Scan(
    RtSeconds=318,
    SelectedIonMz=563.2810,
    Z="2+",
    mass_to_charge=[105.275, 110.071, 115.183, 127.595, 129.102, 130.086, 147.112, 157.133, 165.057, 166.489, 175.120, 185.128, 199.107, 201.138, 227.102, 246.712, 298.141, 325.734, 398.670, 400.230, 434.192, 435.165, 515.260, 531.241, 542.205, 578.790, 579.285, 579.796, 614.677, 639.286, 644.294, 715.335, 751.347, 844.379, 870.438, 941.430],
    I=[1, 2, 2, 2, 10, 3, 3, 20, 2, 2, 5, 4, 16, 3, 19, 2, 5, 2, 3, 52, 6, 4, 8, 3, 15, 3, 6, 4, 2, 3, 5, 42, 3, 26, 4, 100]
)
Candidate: AIPEAEDPQR, probability 0.99
Modifications: none; Chemical formula: C47H76N14O18; Calculated mass: 1124.5462 Da; Mass error: +1.1 ppm; Intensity explained: 81%; Observed mass: 1124.547 Da
Interpreted peaks: y1 (175.120) | y3 (400.230) | y4 (515.260) | y5 (644.294) | y6 (715.335) | y7 (844.379) | y8 (941.430) | b2 (185.128) | a2 (157.133) | internal-PE-28 (199.107) | internal-PE (227.102) | internal-PEA (298.141) | internal-PEAED (542.205)

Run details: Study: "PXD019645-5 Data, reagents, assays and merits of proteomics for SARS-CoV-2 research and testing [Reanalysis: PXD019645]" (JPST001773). Proteolysis: trypsin. The measurements were made on Orbitrap Fusion Lumos.